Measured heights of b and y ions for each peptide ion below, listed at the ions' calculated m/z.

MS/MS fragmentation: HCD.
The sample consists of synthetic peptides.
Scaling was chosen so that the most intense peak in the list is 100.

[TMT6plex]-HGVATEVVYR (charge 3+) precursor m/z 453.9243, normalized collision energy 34
175.119 100 y1
184.118 40 b1 2+
212.629 22 b2 2+
262.163 18 b3 2+
297.682 9 b4 2+
338.182 26 y2
348.206 4 b5 2+
367.229 30 b1
412.727 3 b6 2+
424.251 84 b2
437.251 38 y3
523.319 50 b3
536.319 55 y4
594.356 20 b4
665.362 35 y5
695.404 4 b5
766.409 25 y6
824.446 5 b6
837.446 20 y7

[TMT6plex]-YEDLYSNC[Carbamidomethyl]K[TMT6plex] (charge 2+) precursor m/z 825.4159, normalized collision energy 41
376.276 14 y1
393.234 19 b1
522.276 16 b2
536.306 14 y2
637.303 100 b3
650.349 10 y3
737.381 17 y4
750.387 23 b4
900.445 9 y5
913.450 11 b5
1000.482 4 b6
1013.529 6 y6
1114.525 3 b7
1128.556 3 y7
1257.598 3 y8

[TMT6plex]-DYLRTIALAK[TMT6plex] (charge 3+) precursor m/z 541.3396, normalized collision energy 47
345.197 97 b1
376.276 77 y1
389.226 27 b4 2+
439.750 9 b5 2+
447.313 100 y2
496.292 12 b6 2+
501.337 1 y7 2+
508.260 98 b2
531.811 16 b7 2+
557.879 2 y8 2+
560.397 40 y3
588.353 8 b8 2+
621.345 42 b3
623.871 3 b9 2+
631.434 47 y4
639.411 13 y9 2+
744.518 9 y5
777.446 2 b4
845.566 8 y6
878.493 3 b5
991.577 4 b6
1062.615 6 b7
1175.699 2 b8
1246.736 2 b9

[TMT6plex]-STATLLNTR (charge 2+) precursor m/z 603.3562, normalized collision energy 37
175.119 53 y1
276.167 14 y2
317.202 24 b1
390.210 8 y3
418.250 17 b2
445.259 3 y8 2+
489.287 29 b3
503.294 10 y4
590.335 100 b4
616.378 15 y5
703.419 98 b5
717.425 14 y6
788.462 21 y7
816.503 40 b6
889.510 25 y8
930.546 19 b7

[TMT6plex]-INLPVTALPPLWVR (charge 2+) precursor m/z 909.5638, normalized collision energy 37
175.119 20 y1
274.187 3 y2
343.254 38 b1
457.297 100 b2
460.267 4 y3
570.381 59 b3
667.434 4 b4
670.404 5 y5
766.502 9 b5
767.456 42 y6
867.550 11 b6
880.540 9 y7
938.587 23 b7
951.577 9 y8
1051.671 29 b8
1052.625 20 y9
1151.693 7 y10
1248.746 95 y11
1361.830 12 y12
1475.873 28 y13

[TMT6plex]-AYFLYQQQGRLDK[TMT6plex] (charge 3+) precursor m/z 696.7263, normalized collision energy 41
301.207 78 b1
376.276 100 y1
380.748 2 y4 2+
409.258 4 y5 2+
464.271 71 b2
473.288 4 y6 2+
491.303 31 y2
537.317 3 y7 2+
604.387 30 y3
611.339 94 b3
682.878 9 y9 2+
724.423 83 b4
739.420 8 y10 2+
742.896 5 b10 2+
812.954 11 y11 2+
817.509 5 y5
856.952 12 b12 2+
887.486 24 b5
894.486 10 y12 2+
945.568 3 y6
1015.545 10 b6
1143.604 3 b7
1201.685 5 y8
1364.748 6 y9
1477.832 4 y10

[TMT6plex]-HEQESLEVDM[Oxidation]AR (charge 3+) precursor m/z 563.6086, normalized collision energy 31
175.119 6 y1
246.156 6 y2
248.639 4 b2 2+
254.613 1 y4 2+
304.147 2 y5 2+
312.669 59 b3 2+
367.229 24 b1
377.190 74 b4 2+
393.191 14 y3
420.706 100 b5 2+
425.210 3 y7 2+
477.248 8 b6 2+
496.272 29 b2
508.218 39 y4
541.769 24 b7 2+
591.304 2 b8 2+
607.287 55 y5
624.330 17 b3
648.817 2 b9 2+
736.329 69 y6
753.373 16 b4
840.405 24 b5
849.413 19 y7
936.445 16 y8
953.489 6 b6
1065.488 5 y9
1082.532 5 b7

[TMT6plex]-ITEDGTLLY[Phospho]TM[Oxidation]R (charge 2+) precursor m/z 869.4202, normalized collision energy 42
175.119 93 y1
322.154 2 y2
343.254 100 b1
444.302 31 b2
573.345 26 b3
688.371 75 b4
698.297 2 y11 2+
745.393 22 b5
846.441 67 b6
959.525 43 b7
1050.469 1 y8
1072.609 18 b8
1315.638 3 b9

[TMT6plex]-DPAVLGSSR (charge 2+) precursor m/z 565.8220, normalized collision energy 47
175.119 52 y1
262.151 10 y2
345.197 100 b1
349.183 4 y3
406.204 13 y4
442.250 13 b2
513.287 57 b3
519.289 12 y5
612.355 43 b4
618.357 6 y6
689.394 6 y7
725.440 6 b5
782.461 5 b6
786.447 97 y8
869.493 1 b7

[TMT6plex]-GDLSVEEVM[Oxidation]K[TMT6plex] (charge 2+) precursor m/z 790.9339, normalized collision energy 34
287.192 10 b1
376.276 41 y1
402.219 100 b2
515.303 26 b3
523.311 12 y2
602.335 36 b4
622.380 9 y3
701.403 27 b5
751.422 11 y4
830.446 29 b6
880.465 8 y5
959.488 38 b7
979.533 4 y6
1058.557 24 b8
1066.565 5 y7
1179.649 5 y8
1205.592 4 b9

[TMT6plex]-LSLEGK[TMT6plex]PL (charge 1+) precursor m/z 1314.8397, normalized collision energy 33
343.254 5 b1
430.286 6 b2
543.370 5 b3
586.413 8 y3
643.434 23 y4
672.413 21 b4
729.434 11 b5
772.477 9 y5
885.561 6 y6
972.593 10 y7
1086.692 100 b6
1183.745 5 b7

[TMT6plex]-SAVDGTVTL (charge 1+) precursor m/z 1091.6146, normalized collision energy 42
233.150 3 y2
317.202 94 b1
388.239 100 b2
487.308 27 b3
602.335 70 b4
659.356 30 b5
760.404 14 b6
859.472 1 b7

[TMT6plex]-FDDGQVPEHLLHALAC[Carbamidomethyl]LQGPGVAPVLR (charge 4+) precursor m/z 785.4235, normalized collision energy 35
175.119 13 y1
242.666 2 y4 2+
288.203 3 y2
377.239 3 b1
387.271 2 y3
404.756 19 y8 2+
433.266 2 y9 2+
484.324 39 y4
492.266 10 b2
539.946 29 b12 3+
555.361 48 y5
563.625 30 b13 3+
591.338 2 y17 3+
601.319 13 b14 3+
607.292 21 b3
624.998 16 b15 3+
627.801 25 b9 2+
654.430 15 y6
664.314 8 b4
678.342 9 b16 3+
684.343 27 b10 2+
711.451 33 y7
740.885 41 b11 2+
758.723 2 b18 3+
777.730 2 b19 3+
792.373 56 b5
808.504 69 y8
809.415 20 b12 2+
844.933 39 b13 2+
865.525 100 y9
891.441 40 b6
901.475 25 b14 2+
936.994 28 b15 2+
993.584 27 y10
1011.575 1 y19 2+
1017.009 12 b16 2+
1073.551 4 b17 2+
1106.668 6 y11
1117.536 10 b8
1124.623 2 y21 2+
1137.581 5 b18 2+
1166.091 3 b19 2+
1254.595 5 b9
1266.699 4 y12
1337.736 3 y13
1367.679 4 b10
1450.820 1 y14
1480.763 5 b11
1482.784 1 b26 2+